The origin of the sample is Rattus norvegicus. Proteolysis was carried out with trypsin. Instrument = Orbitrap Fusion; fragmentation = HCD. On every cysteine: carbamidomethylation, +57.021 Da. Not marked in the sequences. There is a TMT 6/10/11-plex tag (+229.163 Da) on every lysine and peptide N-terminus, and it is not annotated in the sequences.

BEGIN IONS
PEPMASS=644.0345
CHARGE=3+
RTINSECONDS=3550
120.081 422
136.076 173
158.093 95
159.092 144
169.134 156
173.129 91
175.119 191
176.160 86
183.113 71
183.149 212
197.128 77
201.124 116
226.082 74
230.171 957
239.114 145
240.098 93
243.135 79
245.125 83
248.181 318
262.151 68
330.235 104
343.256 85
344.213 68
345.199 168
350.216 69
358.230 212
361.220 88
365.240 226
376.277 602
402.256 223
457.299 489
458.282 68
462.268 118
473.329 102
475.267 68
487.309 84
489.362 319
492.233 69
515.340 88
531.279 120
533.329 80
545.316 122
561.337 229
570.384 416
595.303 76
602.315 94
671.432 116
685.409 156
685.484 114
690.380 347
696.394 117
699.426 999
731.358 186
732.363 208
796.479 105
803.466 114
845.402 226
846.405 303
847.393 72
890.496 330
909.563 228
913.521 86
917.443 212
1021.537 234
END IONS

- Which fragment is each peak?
    158.093 y1-NH3
  175.119 y1
  230.171 tag ion
  245.125 y2-NH3
  262.151 y2
  330.235 a1
  358.230 b1
  361.220 y3
  457.299 b2
  462.268 y4
  561.337 y5
  570.384 b3
  671.432 a4
  690.380 y6
  699.426 b4
  796.479 b5
  803.466 y7
  890.496 y8
  909.563 b6
  1021.537 y9

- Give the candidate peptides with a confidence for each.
  QVLEPLMSLEVTVSR (0.99)

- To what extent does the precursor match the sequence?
  We calculate m/z 644.0342, so the error is +0.5 ppm.

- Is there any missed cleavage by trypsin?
  No missed sites.

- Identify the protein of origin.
  Ribosome-releasing factor 2, mitochondrial (Gfm2, Q5BJP6), residues 681 to 695.

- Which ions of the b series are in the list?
  b1, b2, b3, b4, b5 and b6.